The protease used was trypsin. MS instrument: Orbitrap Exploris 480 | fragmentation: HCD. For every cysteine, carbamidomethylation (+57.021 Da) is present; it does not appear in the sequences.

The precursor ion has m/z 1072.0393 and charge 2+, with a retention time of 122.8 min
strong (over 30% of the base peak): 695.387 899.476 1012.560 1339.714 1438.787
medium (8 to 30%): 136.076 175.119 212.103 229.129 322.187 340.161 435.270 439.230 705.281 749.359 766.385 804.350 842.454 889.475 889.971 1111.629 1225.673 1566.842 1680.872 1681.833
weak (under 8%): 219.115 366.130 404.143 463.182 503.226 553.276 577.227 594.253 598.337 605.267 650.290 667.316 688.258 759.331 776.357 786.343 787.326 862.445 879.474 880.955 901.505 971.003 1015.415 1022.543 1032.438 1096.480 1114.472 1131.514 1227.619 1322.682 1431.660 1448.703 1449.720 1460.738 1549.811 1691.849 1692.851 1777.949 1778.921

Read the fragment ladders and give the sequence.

With m/z 1072.0393 and charge 2+, the precursor has a neutral mass of 2142.064 Da.

y ions in order from the C-terminus, measured from water plus a proton (19.018):
y1 175.119: +156.101 = R
y2 322.187: +147.068 = F
y3 435.270: +113.083 = L/I
y4 598.337: +163.067 = Y
y5 695.387: +97.050 = P
y6 842.454: +147.067 = F
y7 899.476: +57.022 = G
y8 1012.560: +113.084 = L/I
y9 1111.629: +99.069 = V
y10 1225.673: +114.044 = N
y11 1339.714: +114.041 = N
y12 1438.787: +99.073 = V
y13 1566.842: +128.055 = Q
y14 1680.872: +114.030 = N
Subtracting the last y ion from MH+: 462.20 = a gap of unknown composition

In the b series, reading runs from the N-terminus and begins at a proton (1.007):
b? 366.130: +365.123 = a gap of unknown composition
b? 463.182: +97.052 = P
b? 577.227: +114.045 = N
b? 705.281: +128.054 = Q
b? 804.350: +99.069 = V
b? 1032.438: +228.088 = maybe M + P, or N + N; order not shown
b? 1131.514: +99.076 = V

Reading, N- to C-terminus: [365.123]PNQVNNVLGFPYLFR (unresolved stretches are given as masses). Leu and Ile weigh the same, so both are written L.

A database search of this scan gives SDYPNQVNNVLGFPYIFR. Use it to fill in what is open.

Gap 365.123 -> SDY (365.122)
Peptide mass: 2142.053 Da (calculated).

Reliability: 0.99
Ion assignments:
695.39: y5
899.48: y7
1012.56: y8
1339.71: y11
1438.79: y12
340.16: int(PNQ)
136.08: immonium Y
322.19: y2
889.97: y15^2 M+1
1111.63: y9
1225.67: y10
212.10: int(PN)
842.45: y6
175.12: y1
439.23: int(PNQV)
889.48: y15^2
804.35: b7
705.28: b6
435.27: y3
1566.84: y13
1680.87: y14
366.13: b3
1131.51: b10
787.33: b7-17
688.26: b6-17
971.00: y16^2
667.32: int(PNQVNN)
1114.47: b10-17
1777.95: y15
880.96: y15-17^2
553.28: int(PNQVN)
1015.42: b9-17
598.34: y4
1322.68: y11-17
776.36: a7
503.23: int(YPNQ)
1431.66: b13-17
577.23: b5
786.34: b7-18
1032.44: b9
1549.81: y13-17
463.18: b4